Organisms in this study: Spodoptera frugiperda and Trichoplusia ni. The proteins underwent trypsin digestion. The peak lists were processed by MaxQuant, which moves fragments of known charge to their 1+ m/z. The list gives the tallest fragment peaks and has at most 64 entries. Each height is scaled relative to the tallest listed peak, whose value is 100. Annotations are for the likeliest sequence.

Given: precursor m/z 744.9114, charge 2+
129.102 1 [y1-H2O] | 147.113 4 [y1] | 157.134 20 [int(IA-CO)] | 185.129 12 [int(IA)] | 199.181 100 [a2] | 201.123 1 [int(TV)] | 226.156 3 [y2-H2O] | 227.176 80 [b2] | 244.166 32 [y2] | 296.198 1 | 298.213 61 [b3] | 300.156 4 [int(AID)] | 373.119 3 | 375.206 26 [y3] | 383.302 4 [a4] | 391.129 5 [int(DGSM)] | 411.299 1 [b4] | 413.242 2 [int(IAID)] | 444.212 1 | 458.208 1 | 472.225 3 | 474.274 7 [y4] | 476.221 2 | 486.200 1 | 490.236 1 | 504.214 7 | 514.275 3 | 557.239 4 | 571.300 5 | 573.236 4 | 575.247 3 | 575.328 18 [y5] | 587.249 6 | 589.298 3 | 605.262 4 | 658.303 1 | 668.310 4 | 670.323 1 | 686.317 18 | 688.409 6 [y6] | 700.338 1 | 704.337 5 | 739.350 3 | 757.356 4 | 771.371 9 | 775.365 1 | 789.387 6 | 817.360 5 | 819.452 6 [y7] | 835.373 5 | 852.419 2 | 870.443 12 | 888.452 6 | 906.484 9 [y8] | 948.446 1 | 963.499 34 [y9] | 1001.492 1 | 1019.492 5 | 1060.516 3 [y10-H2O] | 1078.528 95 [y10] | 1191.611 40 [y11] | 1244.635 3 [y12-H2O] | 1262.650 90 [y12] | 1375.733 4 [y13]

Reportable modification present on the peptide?
Modifications to report: none.

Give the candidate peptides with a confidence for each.
IIAIDGSMITVMPK
Est. probability: 99%
Runners-up: nothing close

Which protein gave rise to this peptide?
Transcription elongation factor SPT5 (LOC118273716, A0A2H1V6P2, Spodoptera frugiperda), residues 500 to 513; the same sequence is also encoded elsewhere (other genes: 1).

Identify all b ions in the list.
b2, b3 and b4.